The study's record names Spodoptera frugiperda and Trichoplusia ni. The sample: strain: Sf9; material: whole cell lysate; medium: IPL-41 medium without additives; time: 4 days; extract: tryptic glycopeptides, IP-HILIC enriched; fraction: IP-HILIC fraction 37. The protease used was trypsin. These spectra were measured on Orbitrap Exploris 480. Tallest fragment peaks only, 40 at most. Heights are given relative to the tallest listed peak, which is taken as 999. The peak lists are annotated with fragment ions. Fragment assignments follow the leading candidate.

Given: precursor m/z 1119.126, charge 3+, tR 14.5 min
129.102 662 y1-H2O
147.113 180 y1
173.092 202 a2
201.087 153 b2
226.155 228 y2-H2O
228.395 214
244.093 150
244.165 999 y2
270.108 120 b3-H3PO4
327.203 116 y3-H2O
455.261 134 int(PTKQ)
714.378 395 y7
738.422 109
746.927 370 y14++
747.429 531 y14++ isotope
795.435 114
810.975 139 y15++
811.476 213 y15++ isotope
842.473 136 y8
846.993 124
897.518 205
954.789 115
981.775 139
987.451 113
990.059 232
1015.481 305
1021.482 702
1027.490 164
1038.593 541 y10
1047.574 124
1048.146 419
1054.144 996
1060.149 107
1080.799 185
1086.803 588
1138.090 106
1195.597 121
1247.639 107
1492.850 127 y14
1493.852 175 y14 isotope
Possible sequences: {"AES(ph)SDDS(ph)DS(ph)EDNATAKPTKQPVKPSNATPK": "25%", "AES(ph)S(ph)DDS(ph)DSEDNATAKPTKQPVKPSNATPK": "15%", "AES(ph)S(ph)DDSDS(ph)EDNATAKPTKQPVKPSNATPK": "15%", "AESS(ph)DDS(ph)DS(ph)EDNATAKPTKQPVKPSNATPK": "10%"}
Measured neutral mass: 3354.356 Da